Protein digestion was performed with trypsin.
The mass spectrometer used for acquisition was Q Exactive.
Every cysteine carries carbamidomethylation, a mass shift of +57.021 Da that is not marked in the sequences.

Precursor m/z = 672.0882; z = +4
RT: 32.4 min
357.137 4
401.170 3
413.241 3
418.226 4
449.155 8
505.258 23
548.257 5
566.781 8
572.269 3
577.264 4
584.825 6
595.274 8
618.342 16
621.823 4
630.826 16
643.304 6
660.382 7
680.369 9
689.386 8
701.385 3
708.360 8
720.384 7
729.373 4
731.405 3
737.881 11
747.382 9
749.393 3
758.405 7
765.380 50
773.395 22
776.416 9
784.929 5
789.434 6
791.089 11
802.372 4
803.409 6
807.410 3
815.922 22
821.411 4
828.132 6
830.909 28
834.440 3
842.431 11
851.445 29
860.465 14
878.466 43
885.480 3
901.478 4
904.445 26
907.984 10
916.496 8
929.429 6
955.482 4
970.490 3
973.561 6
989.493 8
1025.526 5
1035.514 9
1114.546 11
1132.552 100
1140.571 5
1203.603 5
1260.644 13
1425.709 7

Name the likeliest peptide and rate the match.
1) KYDSTLGIFDADVKPSGDSALSVDGK	99%

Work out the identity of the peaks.
401.170,internal DADV
418.226,y4+
505.258,y5+
566.781,y12++
577.264,b5-H2O+
595.274,b5+
618.342,y6+
621.823,y13-H2O++
630.826,y13++
680.369,y14++
689.386,y7+
708.360,b6+
729.373,y15-NH3++
737.881,y15++
758.405,y8-H2O+
765.380,b7+
773.395,y16++
776.416,y8+
830.909,y17++
860.465,b8-H2O+
878.466,b8+
904.445,y18++
989.493,y20++
1025.526,b9+
1035.514,y11+
1114.546,y12-H2O+
1132.552,y12+
1140.571,b10+
1260.644,y13+
1425.709,b13+